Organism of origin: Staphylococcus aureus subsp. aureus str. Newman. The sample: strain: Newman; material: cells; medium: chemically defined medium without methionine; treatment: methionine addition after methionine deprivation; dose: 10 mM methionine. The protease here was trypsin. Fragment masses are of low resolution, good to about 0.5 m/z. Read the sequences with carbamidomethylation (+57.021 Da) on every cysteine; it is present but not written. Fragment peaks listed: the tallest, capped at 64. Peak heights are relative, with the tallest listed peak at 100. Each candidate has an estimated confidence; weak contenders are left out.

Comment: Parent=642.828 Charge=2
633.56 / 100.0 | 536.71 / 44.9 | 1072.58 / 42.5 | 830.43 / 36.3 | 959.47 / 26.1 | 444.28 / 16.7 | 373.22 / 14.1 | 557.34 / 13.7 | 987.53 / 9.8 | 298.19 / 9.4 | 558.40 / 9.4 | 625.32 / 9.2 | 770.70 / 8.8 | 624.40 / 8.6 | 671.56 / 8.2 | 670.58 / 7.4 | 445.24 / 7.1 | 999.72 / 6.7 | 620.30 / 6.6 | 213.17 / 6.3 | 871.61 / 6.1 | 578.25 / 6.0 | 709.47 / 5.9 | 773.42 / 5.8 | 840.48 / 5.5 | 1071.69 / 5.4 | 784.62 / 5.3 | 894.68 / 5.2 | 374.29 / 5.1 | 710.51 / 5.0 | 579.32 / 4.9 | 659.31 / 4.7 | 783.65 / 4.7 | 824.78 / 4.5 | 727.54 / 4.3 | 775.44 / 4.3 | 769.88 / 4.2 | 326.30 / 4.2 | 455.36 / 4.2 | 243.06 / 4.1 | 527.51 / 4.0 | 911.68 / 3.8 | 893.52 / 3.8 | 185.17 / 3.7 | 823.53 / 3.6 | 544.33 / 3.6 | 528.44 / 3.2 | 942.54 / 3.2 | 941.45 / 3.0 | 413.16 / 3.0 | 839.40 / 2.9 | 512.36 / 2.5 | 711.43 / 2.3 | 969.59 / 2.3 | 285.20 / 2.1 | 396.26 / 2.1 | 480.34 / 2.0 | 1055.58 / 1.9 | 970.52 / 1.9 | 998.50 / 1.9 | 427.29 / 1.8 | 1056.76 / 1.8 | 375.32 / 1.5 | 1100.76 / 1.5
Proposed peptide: IVLEGNDMDIR[Label:13C(6)15N(4)] 99%
Modified residues: a heavy SILAC label on R11
Monoisotopic mass: 1283.6419 Da
Intensity explained: 57%
Bonds covered: 8 of 10
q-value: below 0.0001
Measured neutral mass: 1283.641 Da
Order not shown by the fragments: I1-V2, I10-R11
Fragment matches:
213.17	b2
298.19	y2
326.30	b3
396.26	y3-NH3
413.16	y3
455.36	b4
512.36	b5
536.71	y9^2
544.33	y4
633.56	parent-H2O^2
659.31	y5
773.42	y6
830.43	y7
941.45	y8-H2O
942.54	y8-NH3
959.47	y8
969.59	b9-H2O
987.53	b9
1072.58	y9